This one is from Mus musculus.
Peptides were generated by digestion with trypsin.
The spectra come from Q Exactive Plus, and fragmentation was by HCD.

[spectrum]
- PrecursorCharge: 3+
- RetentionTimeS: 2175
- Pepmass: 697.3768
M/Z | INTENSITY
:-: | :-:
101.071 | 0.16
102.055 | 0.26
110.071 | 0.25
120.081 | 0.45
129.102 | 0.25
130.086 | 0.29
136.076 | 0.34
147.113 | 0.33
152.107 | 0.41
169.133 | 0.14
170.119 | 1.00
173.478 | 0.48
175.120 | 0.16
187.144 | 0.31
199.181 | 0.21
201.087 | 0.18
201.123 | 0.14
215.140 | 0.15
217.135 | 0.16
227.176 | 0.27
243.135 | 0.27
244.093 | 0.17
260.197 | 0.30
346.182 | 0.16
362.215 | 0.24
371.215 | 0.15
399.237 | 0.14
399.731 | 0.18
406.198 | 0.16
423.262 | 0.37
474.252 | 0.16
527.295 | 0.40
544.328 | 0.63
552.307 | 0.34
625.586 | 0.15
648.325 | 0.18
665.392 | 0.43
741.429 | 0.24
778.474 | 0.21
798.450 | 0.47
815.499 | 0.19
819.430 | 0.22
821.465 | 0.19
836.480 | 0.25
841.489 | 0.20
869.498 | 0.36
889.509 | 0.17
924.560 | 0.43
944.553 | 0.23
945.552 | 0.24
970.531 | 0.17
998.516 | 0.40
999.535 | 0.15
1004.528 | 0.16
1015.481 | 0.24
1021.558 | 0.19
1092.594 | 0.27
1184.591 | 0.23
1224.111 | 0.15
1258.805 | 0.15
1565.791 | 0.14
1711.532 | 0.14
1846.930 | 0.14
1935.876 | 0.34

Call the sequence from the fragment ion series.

The precursor ion at m/z 697.3768 carries charge 3+, so its neutral mass is 2089.109 Da.

y ladder from the C-terminus, baseline water + proton = 19.018:
y1 147.113: +128.095 = K
y2 260.197: +113.084 = L/I
y3 423.262: +163.065 = Y
y4 552.307: +129.045 = E
y5 665.392: +113.085 = L/I
y6 778.474: +113.082 = L/I
y8 1021.558: +243.084 = possibly D + Q, or E + N, or G + W (order not shown)
y9 1092.594: +71.036 = A
Delta mass, final y ion to intact peptide (MH+): 997.52 = a gap (residues unknown)

b ions, from the N-terminus, starting at a proton (1.007):
b ion 399.237: +398.230 = a gap (residues unknown)
b ion 527.295: +128.058 = Q
b ion 741.429: +214.134 = possibly L/I + T (order not shown)
b ion 798.450: +57.021 = G
b ion 869.498: +71.048 = A
b ion 1184.591: +315.093 = a gap (residues unknown)

The complement of y 1092.594 lies 129.03 from b 869.498: E
The complement of y 1021.558 lies 115.03 from b 1184.591: D
The complement of y 778.474 lies 128.06 from b 1184.591: Q

Partial sequence: <398.230>Q<214.134>GAEADQLLEYLK. Leu and Ile weigh the same, so both are written L.

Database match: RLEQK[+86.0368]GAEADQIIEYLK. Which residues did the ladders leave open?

RLE weighs 398.228, for the gap of 398.230.
K[+86.0368] weighs 214.132, for the gap of 214.134.
Calculated mass 2089.106 Da; observed 2089.109 Da.

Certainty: 0.90
Fragment ions: b6 (798.450), y5 (665.392), b4 (527.295), b8 (998.516), y3 (423.262), b7 (869.498), y4 (552.307), imm(Y) (136.076), y1 (147.113), y2 (260.197), y1-NH3 (130.086), y9 (1092.594), imm(E) (102.055), y1-H2O (129.102), b5-H2O²⁺ (362.215), b5 (741.429), b10 (1184.591), y6 (778.474), a7 (841.489), y8 (1021.558), b11-NH3²⁺ (648.325), b6²⁺ (399.731), a8 (970.531), y7-NH3 (889.509), y8-NH3 (1004.528), internal-IEY (406.198), imm(Q) (101.071), b5²⁺ (371.215), b3 (399.237)